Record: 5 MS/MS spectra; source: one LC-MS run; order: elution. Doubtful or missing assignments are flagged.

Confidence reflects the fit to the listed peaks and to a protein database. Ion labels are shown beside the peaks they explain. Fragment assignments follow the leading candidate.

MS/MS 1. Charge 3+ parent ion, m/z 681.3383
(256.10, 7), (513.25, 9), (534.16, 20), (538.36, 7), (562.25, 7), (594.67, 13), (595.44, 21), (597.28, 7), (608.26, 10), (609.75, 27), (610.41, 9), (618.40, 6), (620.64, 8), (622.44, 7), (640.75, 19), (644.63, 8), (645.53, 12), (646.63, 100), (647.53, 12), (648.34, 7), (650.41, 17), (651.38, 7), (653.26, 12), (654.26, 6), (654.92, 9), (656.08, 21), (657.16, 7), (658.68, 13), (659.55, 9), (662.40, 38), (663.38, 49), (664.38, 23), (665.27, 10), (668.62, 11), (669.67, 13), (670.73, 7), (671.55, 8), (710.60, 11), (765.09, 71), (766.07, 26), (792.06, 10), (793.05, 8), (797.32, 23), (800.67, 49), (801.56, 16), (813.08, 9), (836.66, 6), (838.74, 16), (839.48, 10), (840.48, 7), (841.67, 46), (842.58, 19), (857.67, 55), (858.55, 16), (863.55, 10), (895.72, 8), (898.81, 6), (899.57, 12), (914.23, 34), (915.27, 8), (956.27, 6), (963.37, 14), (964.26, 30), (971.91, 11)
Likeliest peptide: unknown

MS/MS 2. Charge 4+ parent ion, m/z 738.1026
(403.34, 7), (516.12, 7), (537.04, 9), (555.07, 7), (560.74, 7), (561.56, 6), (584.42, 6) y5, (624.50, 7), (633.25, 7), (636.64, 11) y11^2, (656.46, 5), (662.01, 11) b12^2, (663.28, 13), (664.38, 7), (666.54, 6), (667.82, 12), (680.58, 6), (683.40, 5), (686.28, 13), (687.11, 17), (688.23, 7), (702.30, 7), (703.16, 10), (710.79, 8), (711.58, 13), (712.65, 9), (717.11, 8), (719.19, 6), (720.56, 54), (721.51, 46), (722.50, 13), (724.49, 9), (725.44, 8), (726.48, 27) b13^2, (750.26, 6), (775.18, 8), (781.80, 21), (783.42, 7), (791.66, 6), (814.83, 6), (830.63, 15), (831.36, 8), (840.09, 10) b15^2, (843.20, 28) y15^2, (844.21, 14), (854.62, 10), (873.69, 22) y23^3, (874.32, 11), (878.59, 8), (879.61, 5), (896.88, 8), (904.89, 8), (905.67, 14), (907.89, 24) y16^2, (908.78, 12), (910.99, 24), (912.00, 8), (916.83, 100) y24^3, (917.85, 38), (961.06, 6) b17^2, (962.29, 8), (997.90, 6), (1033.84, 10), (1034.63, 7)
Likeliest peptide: AMEEM[+15.9949]N[+0.9840]GKDLEGENIEIVFAKPPDQK
Confidence: weak, 40%
Alternative assignments: AM[+15.9949]EEMN[+0.9840]GKDLEGENIEIVFAKPPDQK (very weak, 25%); AMEEM[+15.9949]NGKDLEGEN[+0.9840]IEIVFAKPPDQK (very weak, 10%)
The fragments leave the site open.

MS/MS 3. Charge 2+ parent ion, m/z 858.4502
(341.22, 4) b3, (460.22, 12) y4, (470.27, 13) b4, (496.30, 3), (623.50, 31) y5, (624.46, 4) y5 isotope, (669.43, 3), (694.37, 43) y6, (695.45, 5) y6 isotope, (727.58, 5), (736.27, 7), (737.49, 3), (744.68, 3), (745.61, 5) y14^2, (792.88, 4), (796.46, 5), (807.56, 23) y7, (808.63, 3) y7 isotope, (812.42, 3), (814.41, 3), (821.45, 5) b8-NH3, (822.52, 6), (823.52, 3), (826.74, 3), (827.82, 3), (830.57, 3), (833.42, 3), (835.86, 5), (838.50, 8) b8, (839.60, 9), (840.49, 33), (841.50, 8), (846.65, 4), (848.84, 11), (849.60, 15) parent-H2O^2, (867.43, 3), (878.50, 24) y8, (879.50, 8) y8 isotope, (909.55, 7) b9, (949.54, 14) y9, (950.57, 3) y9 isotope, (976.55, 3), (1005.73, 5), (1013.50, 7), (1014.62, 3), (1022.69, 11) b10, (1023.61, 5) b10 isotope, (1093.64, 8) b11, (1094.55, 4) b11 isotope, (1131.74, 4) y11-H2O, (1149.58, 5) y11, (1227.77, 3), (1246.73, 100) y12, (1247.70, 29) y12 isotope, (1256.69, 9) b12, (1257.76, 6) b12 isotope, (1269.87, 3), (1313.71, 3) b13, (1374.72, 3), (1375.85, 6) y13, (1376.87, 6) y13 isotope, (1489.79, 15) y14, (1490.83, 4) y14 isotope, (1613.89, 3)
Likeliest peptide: IINEPT[+27.9949]AAAIAYGLDR
Confidence: strong, 90%
Modified residues: formylation on T6
Molecular formula: C76H122N20O25
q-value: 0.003

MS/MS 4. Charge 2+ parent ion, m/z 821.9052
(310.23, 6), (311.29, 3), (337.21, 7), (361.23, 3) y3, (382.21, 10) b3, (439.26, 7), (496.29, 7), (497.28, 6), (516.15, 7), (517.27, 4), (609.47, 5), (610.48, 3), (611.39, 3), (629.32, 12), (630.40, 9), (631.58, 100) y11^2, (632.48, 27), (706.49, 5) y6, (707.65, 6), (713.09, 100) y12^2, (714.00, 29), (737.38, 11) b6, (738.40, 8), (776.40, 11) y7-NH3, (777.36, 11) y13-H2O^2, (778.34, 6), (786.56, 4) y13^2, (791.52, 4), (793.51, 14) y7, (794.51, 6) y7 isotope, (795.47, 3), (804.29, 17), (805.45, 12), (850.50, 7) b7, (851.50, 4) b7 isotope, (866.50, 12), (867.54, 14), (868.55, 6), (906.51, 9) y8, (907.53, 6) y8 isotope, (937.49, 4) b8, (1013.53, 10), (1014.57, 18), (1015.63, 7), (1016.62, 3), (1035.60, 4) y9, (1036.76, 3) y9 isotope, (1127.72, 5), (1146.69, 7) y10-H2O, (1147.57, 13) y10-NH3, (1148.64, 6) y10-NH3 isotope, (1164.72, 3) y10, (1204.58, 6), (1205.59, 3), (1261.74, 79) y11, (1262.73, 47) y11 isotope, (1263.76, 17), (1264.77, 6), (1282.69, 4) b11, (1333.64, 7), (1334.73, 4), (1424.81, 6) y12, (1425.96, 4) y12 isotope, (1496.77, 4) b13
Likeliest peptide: AFYPEEISS[+27.9949]MVLTK
Confidence: moderate, 80%

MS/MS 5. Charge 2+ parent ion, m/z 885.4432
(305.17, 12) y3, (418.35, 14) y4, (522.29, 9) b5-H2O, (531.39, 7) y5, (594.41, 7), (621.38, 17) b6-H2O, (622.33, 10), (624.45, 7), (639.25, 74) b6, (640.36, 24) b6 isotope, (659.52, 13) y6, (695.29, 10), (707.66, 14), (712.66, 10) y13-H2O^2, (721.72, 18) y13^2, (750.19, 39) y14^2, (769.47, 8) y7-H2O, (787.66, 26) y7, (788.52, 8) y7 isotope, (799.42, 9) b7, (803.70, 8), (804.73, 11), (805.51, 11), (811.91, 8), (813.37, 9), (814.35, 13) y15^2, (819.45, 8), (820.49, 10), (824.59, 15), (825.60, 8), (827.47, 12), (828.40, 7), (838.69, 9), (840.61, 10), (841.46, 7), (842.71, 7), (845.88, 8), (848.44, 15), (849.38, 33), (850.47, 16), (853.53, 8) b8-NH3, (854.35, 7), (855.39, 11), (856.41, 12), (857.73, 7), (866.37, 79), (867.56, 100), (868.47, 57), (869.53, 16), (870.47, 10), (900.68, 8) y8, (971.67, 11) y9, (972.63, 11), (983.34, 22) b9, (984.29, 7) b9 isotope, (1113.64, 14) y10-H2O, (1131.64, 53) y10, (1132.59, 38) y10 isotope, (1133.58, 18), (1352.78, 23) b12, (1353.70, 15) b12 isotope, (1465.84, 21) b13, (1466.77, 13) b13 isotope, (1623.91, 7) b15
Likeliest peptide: [+27.9949]-DQGPNVC[+57.0215]ALQQILGTK
Confidence: strong, 85%
Modified residues: formylation on the N-terminus and carbamidomethylation on C7
Molecular formula: C74H124N22O26S
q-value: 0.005

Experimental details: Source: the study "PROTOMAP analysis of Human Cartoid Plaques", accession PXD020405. Organism(s): Homo sapiens. The sample: material: carotid atherosclerotic plaque tissue; clinical group: carotid atherosclerosis; method: SDS-PAGE in-gel tryptic digest, label-free LC-MS/MS; fraction: gel band 8. Cleavage enzyme: trypsin. The peptide ions were fragmented by CID. Fragment masses are of low resolution, good to about 0.5 m/z.